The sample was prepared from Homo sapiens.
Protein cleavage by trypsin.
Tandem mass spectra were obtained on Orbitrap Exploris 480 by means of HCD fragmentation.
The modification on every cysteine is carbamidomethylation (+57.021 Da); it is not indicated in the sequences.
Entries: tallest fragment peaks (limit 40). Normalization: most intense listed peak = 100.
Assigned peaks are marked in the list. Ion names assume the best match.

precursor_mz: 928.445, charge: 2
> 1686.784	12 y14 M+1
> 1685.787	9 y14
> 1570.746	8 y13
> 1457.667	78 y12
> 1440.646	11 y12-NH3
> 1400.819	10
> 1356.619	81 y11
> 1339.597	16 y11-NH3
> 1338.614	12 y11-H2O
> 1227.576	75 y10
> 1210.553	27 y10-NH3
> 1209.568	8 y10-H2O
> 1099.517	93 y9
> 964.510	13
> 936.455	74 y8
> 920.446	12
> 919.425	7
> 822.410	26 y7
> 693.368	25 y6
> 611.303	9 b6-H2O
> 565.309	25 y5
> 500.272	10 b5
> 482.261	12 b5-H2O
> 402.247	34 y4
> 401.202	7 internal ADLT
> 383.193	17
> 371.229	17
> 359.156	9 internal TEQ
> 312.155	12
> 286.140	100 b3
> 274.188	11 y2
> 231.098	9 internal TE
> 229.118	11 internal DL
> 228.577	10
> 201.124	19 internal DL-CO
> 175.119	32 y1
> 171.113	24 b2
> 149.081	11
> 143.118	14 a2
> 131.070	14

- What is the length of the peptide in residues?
  16 amino acid residues.

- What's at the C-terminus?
  R, that is, arginine.

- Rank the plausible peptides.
  - VADLTEQYNEQYGAVR, 99%

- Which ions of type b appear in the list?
  b2, b3 and b5.

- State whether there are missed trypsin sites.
  No.